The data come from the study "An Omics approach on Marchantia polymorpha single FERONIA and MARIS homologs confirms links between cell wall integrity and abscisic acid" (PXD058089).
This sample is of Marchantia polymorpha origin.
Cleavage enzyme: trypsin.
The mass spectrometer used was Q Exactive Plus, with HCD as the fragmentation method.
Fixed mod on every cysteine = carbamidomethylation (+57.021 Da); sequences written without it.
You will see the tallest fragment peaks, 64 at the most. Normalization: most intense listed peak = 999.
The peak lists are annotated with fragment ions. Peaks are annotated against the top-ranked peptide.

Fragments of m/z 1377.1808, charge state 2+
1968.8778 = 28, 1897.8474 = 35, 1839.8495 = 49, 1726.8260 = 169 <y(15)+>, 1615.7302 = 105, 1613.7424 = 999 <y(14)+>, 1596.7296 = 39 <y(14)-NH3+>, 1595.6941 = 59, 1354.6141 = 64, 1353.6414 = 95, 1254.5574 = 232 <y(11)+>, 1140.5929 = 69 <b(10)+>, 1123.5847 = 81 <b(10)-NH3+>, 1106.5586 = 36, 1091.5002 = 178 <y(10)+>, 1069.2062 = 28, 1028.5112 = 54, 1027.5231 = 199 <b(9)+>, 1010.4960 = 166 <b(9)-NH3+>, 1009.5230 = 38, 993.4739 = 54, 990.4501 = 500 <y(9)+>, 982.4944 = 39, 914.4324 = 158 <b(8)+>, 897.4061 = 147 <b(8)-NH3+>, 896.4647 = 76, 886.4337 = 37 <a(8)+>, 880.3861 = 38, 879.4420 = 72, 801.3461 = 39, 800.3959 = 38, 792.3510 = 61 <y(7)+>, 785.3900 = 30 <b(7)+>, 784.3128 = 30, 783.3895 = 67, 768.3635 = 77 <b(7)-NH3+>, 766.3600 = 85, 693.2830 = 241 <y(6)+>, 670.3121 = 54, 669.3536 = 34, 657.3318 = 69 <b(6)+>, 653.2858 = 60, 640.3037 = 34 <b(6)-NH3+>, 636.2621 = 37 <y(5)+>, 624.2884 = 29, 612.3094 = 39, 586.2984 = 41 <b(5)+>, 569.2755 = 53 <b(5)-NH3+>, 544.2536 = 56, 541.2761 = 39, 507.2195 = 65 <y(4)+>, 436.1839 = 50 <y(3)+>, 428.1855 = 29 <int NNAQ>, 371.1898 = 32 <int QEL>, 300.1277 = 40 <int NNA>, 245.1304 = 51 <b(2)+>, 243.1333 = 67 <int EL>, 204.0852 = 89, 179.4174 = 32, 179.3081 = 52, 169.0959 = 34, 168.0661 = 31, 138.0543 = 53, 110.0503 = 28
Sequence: LMINNAQELLPYVYTPTVGEACEK (confident, 99%)
Calculated mass: 2752.3452 Da | Intensity explained: 69% | Measured neutral mass: 2752.347 Da